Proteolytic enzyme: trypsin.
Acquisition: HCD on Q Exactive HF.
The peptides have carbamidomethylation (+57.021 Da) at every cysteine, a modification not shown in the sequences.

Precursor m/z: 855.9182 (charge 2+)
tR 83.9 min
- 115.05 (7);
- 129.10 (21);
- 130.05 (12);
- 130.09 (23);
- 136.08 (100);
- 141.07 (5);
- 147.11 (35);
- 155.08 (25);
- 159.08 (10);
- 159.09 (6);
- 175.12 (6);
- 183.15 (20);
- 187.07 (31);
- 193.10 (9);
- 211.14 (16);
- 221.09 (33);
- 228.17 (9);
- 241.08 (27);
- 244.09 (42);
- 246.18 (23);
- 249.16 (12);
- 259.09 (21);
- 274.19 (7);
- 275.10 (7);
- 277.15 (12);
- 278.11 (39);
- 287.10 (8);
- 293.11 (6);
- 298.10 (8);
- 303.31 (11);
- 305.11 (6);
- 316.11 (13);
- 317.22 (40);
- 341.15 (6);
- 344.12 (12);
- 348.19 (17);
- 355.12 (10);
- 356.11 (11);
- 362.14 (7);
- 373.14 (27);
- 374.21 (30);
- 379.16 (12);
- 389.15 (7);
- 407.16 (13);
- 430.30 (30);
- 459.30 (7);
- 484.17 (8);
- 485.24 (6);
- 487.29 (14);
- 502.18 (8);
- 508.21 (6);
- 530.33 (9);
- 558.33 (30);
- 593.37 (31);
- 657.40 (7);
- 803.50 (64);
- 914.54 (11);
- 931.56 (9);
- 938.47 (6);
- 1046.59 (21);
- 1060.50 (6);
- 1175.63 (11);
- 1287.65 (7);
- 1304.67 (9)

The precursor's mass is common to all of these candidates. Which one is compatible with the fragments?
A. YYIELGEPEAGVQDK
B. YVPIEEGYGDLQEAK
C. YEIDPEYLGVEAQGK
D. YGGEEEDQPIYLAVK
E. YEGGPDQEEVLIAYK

D
b and y ion matches: 1 for A, 1 for B, 2 for C, 13 for D and 4 for E.

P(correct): 99%
Fragment matches:
- 115.05: int. GG
- 129.10: y1-H2O
- 130.09: y1-NH3
- 136.08: imm Y
- 147.11: y1
- 159.08: int. GE-CO
- 183.15: int. PI-CO
- 187.07: int. GE
- 193.10: a2
- 211.14: int. PI
- 221.09: b2
- 228.17: y2-H2O
- 241.08: int. EE-H2O
- 244.09: int. DQ
- 246.18: y2
- 249.16: int. IY-CO
- 259.09: int. EE
- 277.15: int. IY
- 278.11: b3
- 298.10: int. GEE-H2O
- 316.11: int. GEE
- 317.22: y3
- 341.15: int. DQP
- 348.19: int. YLA
- 355.12: int. EDQ-H2O
- 373.14: int. EDQ
- 374.21: int. PIY
- 379.16: a4
- 389.15: b4-H2O
- 407.16: b4
- 430.30: y4
- 487.29: int. PIYL
- 502.18: int. EEDQ
- 558.33: int. PIYLA
- 593.37: y5
- 657.40: int. PIYLAV
- 803.50: y7
- 914.54: y8-NH3
- 931.56: y8
- 1046.59: y9
- 1175.63: y10
- 1287.65: y11-NH3
- 1304.67: y11